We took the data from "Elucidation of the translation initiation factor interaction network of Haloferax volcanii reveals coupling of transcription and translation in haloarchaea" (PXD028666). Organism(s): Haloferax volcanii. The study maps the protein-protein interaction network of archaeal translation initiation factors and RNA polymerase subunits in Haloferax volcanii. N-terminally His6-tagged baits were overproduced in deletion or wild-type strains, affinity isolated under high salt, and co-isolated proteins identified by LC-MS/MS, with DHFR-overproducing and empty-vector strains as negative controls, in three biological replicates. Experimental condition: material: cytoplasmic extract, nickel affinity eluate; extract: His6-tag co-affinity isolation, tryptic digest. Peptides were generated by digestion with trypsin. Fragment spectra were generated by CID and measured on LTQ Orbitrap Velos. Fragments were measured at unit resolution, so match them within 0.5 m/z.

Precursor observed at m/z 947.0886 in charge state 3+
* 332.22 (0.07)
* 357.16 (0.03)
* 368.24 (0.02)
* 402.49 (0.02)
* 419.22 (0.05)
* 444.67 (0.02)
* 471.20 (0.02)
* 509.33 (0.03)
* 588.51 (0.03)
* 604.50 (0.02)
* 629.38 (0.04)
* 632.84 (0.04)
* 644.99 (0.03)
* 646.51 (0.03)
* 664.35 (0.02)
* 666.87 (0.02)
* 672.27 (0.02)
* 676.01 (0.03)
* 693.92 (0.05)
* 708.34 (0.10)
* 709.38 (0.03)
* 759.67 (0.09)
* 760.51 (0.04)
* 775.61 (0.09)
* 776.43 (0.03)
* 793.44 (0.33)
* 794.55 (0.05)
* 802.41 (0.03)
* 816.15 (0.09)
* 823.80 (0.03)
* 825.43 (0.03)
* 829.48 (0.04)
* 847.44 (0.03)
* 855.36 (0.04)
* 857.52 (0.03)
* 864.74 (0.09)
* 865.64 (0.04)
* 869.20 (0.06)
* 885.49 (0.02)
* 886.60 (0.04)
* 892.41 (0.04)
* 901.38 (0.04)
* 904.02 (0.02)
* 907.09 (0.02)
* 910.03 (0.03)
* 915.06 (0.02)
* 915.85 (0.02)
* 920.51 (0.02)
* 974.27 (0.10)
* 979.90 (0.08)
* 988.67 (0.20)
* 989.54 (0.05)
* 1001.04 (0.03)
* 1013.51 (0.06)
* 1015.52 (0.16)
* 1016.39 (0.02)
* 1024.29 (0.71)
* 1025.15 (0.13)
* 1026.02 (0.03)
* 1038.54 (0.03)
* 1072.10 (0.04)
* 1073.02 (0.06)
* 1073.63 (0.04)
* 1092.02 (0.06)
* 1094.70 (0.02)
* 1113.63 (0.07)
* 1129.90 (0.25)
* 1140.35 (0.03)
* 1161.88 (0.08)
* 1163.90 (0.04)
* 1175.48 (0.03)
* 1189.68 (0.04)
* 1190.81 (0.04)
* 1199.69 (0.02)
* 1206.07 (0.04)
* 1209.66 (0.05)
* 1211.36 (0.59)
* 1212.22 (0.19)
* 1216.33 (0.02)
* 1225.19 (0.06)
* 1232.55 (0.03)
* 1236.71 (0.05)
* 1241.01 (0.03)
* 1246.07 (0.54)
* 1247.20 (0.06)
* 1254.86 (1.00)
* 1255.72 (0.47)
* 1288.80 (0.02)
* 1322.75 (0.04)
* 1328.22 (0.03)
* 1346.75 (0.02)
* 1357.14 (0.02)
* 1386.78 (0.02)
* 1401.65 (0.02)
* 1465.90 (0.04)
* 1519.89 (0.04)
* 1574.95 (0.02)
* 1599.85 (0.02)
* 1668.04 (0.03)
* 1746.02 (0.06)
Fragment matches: 1254.86 b24²⁺; 1024.29 b20²⁺; 1211.36 b23²⁺; 793.44 y7; 1129.90 b22²⁺; 988.67 b19²⁺; 816.15 b16²⁺; 864.74 y8; 759.67 b15²⁺; 332.22 y3; 1209.66 y11; 419.22 y4; 794.55 y7+i; 865.64 y8+i; 1322.75 y12; 847.44 y8-NH3; 368.24 b5-H2O; 1386.78 b14; 920.51 b10-H2O
Top hit: VSAAGQTEGHPHDVMITDEAPNYSPSE (almost certain, 99%)
Molecular formula: C119H179N33O46S
Explained intensity: 46%
Bond coverage: 8 of 26
Organism: Haloferax volcanii
Precursor neutral mass: 2838.244 Da
Stretches of unproven order: V1-V14, T17-E19, P21-N22, P25-E27